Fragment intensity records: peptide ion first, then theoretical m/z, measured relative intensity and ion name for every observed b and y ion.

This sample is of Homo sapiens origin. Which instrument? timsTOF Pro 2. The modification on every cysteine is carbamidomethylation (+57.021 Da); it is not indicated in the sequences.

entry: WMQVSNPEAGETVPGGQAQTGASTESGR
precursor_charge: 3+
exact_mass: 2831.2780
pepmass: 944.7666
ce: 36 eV
data:
- [433.204, 27, "y9^2+"]
- [446.186, 9, "b3"]
- [448.215, 20, "y4"]
- [497.233, 22, "y10^2+"]
- [545.254, 22, "b4"]
- [549.263, 18, "y5"]
- [625.292, 22, "y13^2+"]
- [632.286, 8, "b5"]
- [636.295, 24, "y6"]
- [702.329, 100, "y15^2+"]
- [707.332, 25, "y7"]
- [746.329, 12, "b6"]
- [751.863, 18, "y16^2+"]
- [764.353, 17, "y8"]
- [802.387, 29, "y17^2+"]
- [865.401, 12, "y9"]
- [895.419, 17, "y19^2+"]
- [930.938, 19, "y20^2+"]
- [972.424, 10, "b8"]
- [993.460, 13, "y10"]
- [995.459, 14, "y21^2+"]
- [1043.462, 3, "b9"]
- [1043.985, 28, "y22^2+"]
- [1064.497, 6, "y11"]
- [1101.007, 9, "y23^2+"]
- [1144.523, 12, "y24^2+"]
- [1249.577, 8, "y13"]
- [1306.598, 18, "y14"]
- [1330.573, 18, "b12"]
- [1403.651, 21, "y15"]
- [1429.642, 15, "b13"]
- [1502.719, 6, "y16"]
- [1603.767, 20, "y17"]

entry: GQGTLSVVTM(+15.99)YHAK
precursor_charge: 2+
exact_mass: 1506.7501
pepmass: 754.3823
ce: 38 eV
data:
- [344.156, 34, "b4"]
- [355.209, 47, "y3"]
- [457.241, 16, "b5"]
- [518.272, 41, "y4"]
- [544.273, 11, "b6"]
- [643.341, 27, "b7"]
- [665.308, 26, "y5"]
- [742.409, 32, "b8"]
- [766.355, 100, "y6"]
- [865.424, 57, "y7"]
- [964.492, 20, "y8"]
- [990.492, 12, "b10"]
- [1051.524, 39, "y9"]
- [1153.556, 31, "b11"]
- [1164.608, 21, "y10"]
- [1265.656, 26, "y11"]
- [1322.677, 26, "y12"]

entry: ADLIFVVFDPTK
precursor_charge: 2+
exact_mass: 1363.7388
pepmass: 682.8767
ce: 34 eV
data:
- [300.155, 16, "b3"]
- [345.213, 84, "y3"]
- [413.239, 30, "b4"]
- [460.240, 29, "y4"]
- [560.308, 21, "b5"]
- [607.309, 43, "y5"]
- [659.376, 25, "b6"]
- [706.377, 64, "y6"]
- [805.445, 25, "y7"]
- [952.514, 100, "y8"]
- [1065.598, 32, "y9"]
- [1178.682, 23, "y10"]

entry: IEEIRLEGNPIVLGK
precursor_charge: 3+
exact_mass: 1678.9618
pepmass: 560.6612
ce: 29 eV
data:
- [243.134, 50, "b2"]
- [317.218, 47, "y3"]
- [321.184, 65, "b5^2+"]
- [372.177, 77, "b3"]
- [416.287, 47, "y4"]
- [527.780, 66, "b9^2+"]
- [529.371, 39, "y5"]
- [576.306, 67, "b10^2+"]
- [598.362, 72, "y11^2+"]
- [626.424, 49, "y6"]
- [641.362, 67, "b5"]
- [654.904, 55, "y12^2+"]
- [719.425, 75, "y13^2+"]
- [740.466, 48, "y7"]
- [754.446, 66, "b6"]
- [783.946, 100, "y14^2+"]
- [797.488, 10, "y8"]
- [883.488, 11, "b7"]
- [926.531, 37, "y9"]
- [940.510, 41, "b8"]
- [1054.553, 61, "b9"]
- [1151.605, 60, "b10"]
- [1363.758, 29, "b12"]

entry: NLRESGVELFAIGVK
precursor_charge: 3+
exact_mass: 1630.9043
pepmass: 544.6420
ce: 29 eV
data:
- [303.203, 37, "y3"]
- [384.235, 25, "b3"]
- [416.287, 47, "y4"]
- [443.225, 43, "b8^2+"]
- [487.324, 73, "y5"]
- [499.767, 59, "b9^2+"]
- [513.278, 6, "b4"]
- [600.310, 7, "b5"]
- [634.392, 100, "y6"]
- [657.331, 50, "b6"]
- [702.896, 36, "y13^2+"]
- [747.476, 24, "y7"]
- [756.400, 54, "b7"]
- [876.519, 55, "y8"]
- [885.442, 29, "b8"]
- [975.587, 50, "y9"]
- [998.527, 31, "b9"]
- [1145.595, 15, "b10"]

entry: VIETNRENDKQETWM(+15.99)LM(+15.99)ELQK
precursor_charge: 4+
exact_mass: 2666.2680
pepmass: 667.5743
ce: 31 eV
data:
- [275.171, 42, "y2"]
- [388.255, 56, "y3"]
- [389.212, 9, "y6^2+"]
- [443.250, 25, "b4"]
- [462.730, 83, "y7^2+"]
- [517.298, 67, "y4"]
- [664.333, 83, "y5"]
- [664.334, 37, "b11^2+"]
- [777.417, 100, "y6"]
- [779.379, 77, "b13^2+"]
- [798.892, 69, "y12^2+"]
- [872.418, 76, "b14^2+"]
- [924.453, 69, "y7"]
- [945.936, 83, "b15^2+"]
- [956.480, 51, "b8"]
- [1110.532, 31, "y8"]
- [1140.517, 47, "b18^2+"]
- [1211.580, 21, "y9"]
- [1468.681, 39, "y11"]

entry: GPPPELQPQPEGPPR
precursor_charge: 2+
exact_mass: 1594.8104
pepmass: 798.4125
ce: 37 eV
data:
- [252.134, 20, "b3"]
- [369.224, 24, "y3"]
- [426.246, 27, "y4"]
- [478.230, 31, "b5"]
- [591.314, 29, "b6"]
- [652.341, 39, "y6"]
- [719.372, 29, "b7"]
- [780.400, 19, "y7"]
- [816.425, 4, "b8"]
- [877.453, 100, "y8"]
- [944.484, 37, "b9"]
- [1005.511, 33, "y9"]
- [1041.536, 6, "b10"]
- [1118.595, 20, "y10"]
- [1170.579, 16, "b11"]
- [1227.600, 19, "b12"]
- [1247.638, 22, "y11"]
- [1344.691, 23, "y12"]
- [1441.743, 11, "y13"]

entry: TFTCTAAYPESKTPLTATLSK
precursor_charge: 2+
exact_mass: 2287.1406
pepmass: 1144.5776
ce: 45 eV
data:
- [682.286, 35, "b6"]
- [753.324, 62, "b7"]
- [830.498, 57, "y8"]
- [916.387, 100, "b8"]
- [1146.673, 32, "y11"]
- [1275.715, 33, "y12"]
- [1372.768, 49, "y13"]

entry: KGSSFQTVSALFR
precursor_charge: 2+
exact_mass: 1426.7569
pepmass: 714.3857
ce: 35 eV
data:
- [322.187, 94, "y2"]
- [435.271, 69, "y3"]
- [506.309, 35, "y4"]
- [507.256, 39, "b5"]
- [593.341, 95, "y5"]
- [635.315, 23, "b6"]
- [692.409, 22, "y6"]
- [736.362, 42, "b7"]
- [793.457, 100, "y7"]
- [835.431, 43, "b8"]
- [921.515, 45, "y8"]
- [922.463, 46, "b9"]
- [993.500, 56, "b10"]
- [1068.584, 62, "y9"]
- [1106.584, 26, "b11"]
- [1155.616, 34, "y10"]
- [1242.648, 35, "y11"]
- [1253.652, 23, "b12"]
- [1299.669, 42, "y12"]

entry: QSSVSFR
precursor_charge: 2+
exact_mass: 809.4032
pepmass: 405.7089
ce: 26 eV
data:
- [322.187, 17, "y2"]
- [409.219, 100, "y3"]
- [508.288, 24, "y4"]
- [595.320, 49, "y5"]
- [636.299, 18, "b6"]
- [682.352, 39, "y6"]

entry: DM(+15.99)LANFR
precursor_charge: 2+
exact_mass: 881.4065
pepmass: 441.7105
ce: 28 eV
data:
- [263.070, 29, "b2"]
- [322.187, 26, "y2"]
- [376.154, 18, "b3"]
- [436.230, 29, "y3"]
- [507.267, 85, "y4"]
- [620.352, 100, "y5"]
- [767.387, 14, "y6"]